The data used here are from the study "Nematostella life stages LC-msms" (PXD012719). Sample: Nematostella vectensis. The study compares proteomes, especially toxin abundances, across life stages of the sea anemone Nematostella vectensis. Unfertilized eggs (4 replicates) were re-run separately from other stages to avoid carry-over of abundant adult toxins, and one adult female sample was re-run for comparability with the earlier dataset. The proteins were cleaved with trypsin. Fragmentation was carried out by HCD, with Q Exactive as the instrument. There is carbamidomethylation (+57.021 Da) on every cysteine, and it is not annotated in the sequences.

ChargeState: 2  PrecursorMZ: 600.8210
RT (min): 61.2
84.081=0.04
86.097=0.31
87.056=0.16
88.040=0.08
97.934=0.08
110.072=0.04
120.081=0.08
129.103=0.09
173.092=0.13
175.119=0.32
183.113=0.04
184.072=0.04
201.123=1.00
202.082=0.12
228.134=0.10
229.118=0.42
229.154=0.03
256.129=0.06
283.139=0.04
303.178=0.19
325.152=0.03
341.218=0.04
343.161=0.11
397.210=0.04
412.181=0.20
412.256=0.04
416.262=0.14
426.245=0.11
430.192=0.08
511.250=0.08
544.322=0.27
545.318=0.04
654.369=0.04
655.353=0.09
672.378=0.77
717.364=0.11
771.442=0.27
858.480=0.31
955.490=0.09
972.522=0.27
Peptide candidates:
1) DLNSVQQLQR [very strong, 99%]
Modifications: none
Molecular formula: C49H85N17O18
Cleavages seen: 8 of 9
Protein: Spectrin beta chain (NEMVEDRAFT_v1g165235, A7S1C0)
Species: Nematostella vectensis
Neutral mass: 1199.627 Da
Order taken from the database: D1-L2
What each peak is: 201.12 (a2), 672.38 (y5), 229.12 (b2), 175.12 (y1), 858.48 (y7), 86.10 (immonium L/I), 771.44 (y6), 972.52 (y8), 544.32 (y4), 412.18 (b4-H2O), 303.18 (y2), 87.06 (immonium N), 416.26 (y3), 202.08 (int(NS)), 343.16 (b3), 228.13 (int(LN)), 955.49 (y8-NH3), 655.35 (y5-NH3), 430.19 (b4), 511.25 (b5-H2O), 88.04 (a1), 184.07 (int(NS-H2O)), 325.15 (b3-H2O)